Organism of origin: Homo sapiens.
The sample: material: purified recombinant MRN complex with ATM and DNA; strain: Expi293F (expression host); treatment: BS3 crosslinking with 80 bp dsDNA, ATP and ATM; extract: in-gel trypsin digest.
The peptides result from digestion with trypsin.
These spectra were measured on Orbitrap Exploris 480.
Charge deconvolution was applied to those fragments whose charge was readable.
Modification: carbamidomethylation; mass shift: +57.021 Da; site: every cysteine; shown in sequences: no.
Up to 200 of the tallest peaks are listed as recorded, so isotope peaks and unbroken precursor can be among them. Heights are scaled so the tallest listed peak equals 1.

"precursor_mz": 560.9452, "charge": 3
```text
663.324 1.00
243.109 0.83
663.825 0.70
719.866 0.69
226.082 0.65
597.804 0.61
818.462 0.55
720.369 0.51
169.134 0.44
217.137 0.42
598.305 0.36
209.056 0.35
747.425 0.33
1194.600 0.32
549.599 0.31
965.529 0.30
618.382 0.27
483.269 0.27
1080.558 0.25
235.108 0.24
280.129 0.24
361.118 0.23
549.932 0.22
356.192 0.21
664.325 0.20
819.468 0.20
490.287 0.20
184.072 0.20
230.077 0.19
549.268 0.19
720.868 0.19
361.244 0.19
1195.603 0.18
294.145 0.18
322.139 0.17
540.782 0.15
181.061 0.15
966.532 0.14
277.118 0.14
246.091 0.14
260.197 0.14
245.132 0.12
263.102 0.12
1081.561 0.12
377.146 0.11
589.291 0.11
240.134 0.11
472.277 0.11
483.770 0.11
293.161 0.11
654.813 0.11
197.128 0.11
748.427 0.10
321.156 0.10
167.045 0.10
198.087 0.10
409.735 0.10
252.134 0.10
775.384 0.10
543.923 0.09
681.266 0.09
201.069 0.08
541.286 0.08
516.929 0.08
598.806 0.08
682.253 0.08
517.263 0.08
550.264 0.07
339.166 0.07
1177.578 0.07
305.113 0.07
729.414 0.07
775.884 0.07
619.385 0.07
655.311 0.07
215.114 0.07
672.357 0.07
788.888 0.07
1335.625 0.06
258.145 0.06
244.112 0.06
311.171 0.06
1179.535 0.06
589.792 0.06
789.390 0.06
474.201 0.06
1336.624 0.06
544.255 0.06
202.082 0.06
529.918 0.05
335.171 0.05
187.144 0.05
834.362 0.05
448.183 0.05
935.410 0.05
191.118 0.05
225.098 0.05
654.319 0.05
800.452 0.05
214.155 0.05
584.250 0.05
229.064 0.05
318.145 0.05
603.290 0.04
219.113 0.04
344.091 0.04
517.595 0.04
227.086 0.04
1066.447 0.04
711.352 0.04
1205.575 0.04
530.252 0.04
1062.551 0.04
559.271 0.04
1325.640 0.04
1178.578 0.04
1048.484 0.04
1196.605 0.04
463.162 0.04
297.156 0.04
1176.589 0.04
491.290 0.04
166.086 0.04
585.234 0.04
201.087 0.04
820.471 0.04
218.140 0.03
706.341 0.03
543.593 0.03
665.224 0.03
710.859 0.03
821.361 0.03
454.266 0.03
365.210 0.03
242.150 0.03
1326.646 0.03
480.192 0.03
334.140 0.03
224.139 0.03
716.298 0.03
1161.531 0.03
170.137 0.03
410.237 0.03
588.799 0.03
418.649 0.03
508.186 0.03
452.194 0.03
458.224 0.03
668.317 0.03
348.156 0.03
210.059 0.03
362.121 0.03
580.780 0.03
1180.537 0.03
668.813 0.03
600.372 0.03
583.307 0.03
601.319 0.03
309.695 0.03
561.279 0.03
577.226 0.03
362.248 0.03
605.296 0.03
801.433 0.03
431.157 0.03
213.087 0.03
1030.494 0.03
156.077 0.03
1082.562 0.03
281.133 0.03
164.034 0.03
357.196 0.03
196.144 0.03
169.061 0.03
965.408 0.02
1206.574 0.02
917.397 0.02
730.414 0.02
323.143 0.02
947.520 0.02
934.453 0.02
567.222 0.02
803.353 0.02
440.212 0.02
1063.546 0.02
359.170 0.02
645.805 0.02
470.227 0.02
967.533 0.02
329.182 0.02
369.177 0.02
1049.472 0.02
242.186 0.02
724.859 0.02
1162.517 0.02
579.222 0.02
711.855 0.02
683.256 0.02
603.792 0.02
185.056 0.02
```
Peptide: NQLMNDFAEKETLK (firm, 99%)
Modified residues: none | Calculated monoisotopic mass: 1679.8189 Da | Matched intensity: 69% | Cleavages seen: 11 of 13 | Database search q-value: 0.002 | Source protein: DNA repair protein RAD50 (RAD50, Q92878) | Position in protein: 412-425 | Organism: Homo sapiens | Neutral mass: 1679.814 Da
Annotation: 663.324 -> y11(2+); 243.109 -> b2; 663.825 -> y11(2+)+i; 719.866 -> y12(2+); 226.082 -> b2-NH3; 597.804 -> y10(2+); 818.462 -> y7; 720.369 -> y12(2+)+i; 217.137 -> internal LM-CO; 598.305 -> y10(2+)+i; 747.425 -> y6; 1194.600 -> y10; 965.529 -> y8; 618.382 -> y5; 483.269 -> y8(2+); 1080.558 -> y9; 235.108 -> internal DF-CO; 361.118 -> internal MND; 356.192 -> b3; 664.325 -> y11(2+)+2i; 819.468 -> y7+i; 490.287 -> y4; 230.077 -> internal ND; 720.868 -> y12(2+)+2i; 361.244 -> y3; 1195.603 -> y10+i; 540.782 -> y9(2+); 966.532 -> y8+i; 246.091 -> internal MN; 260.197 -> y2; 245.132 -> internal LM; 263.102 -> internal DF; 1081.561 -> y9+i; 377.146 -> internal NDF; 589.291 -> y10-NH3(2+); 240.134 -> internal EK-H2O; 472.277 -> y4-H2O; 483.770 -> y8(2+)+i; 654.813 -> y11-NH3(2+); 748.427 -> y6+i; 409.735 -> y7(2+); 775.384 -> y13-NH3(2+); 541.286 -> y9(2+)+i; 598.806 -> y10(2+)+2i; 339.166 -> b3-NH3; 1177.578 -> y10-NH3; 729.414 -> y6-H2O; 775.884 -> y13-NH3(2+)+i; 619.385 -> y5+i; 655.311 -> y11-NH3(2+)+i; 215.114 -> a2; 258.145 -> internal EK; 244.112 -> b2+i; 311.171 -> internal AEK-H2O; 589.792 -> y10-NH3(2+)+i; 474.201 -> internal LMND; 202.082 -> internal ND-CO; 448.183 -> internal NDFA; 191.118 -> internal FA-CO; 225.098 -> b2-H2O; 654.319 -> y11-H2O(2+); 800.452 -> y7-H2O; 214.155 -> internal QL-CO; 584.250 -> b5-NH3; 219.113 -> internal FA; 227.086 -> b2-NH3+i; 711.352 -> y12-NH3(2+); 1062.551 -> y9-H2O; 1325.640 -> y11; 1178.578 -> y10-NH3+i; 1196.605 -> y10+2i; 1176.589 -> y10-H2O; 491.290 -> y4+i; 201.087 -> internal AE; 820.471 -> y7+2i; 218.140 -> internal LM-CO+i; 710.859 -> y12-H2O(2+); 365.210 -> y6-H2O(2+); 242.150 -> internal QL; 1326.646 -> y11+i; 334.140 -> internal DFA; 716.298 -> b6; 410.237 -> y7(2+)+i; 588.799 -> y10-H2O(2+); 508.186 -> internal MNDF; 458.224 -> internal AEKE; 348.156 -> internal FAE; 362.121 -> internal MND+i; 600.372 -> y5-H2O; 309.695 -> y5(2+); 362.248 -> y3+i; 801.433 -> y7-NH3; 1082.562 -> y9+2i; 357.196 -> b3+i; 730.414 -> y6-H2O+i; 947.520 -> y8-H2O; 1063.546 -> y9-H2O+i; 967.533 -> y8+2i; 329.182 -> internal AEK; 242.186 -> y2-H2O; 711.855 -> y12-NH3(2+)+i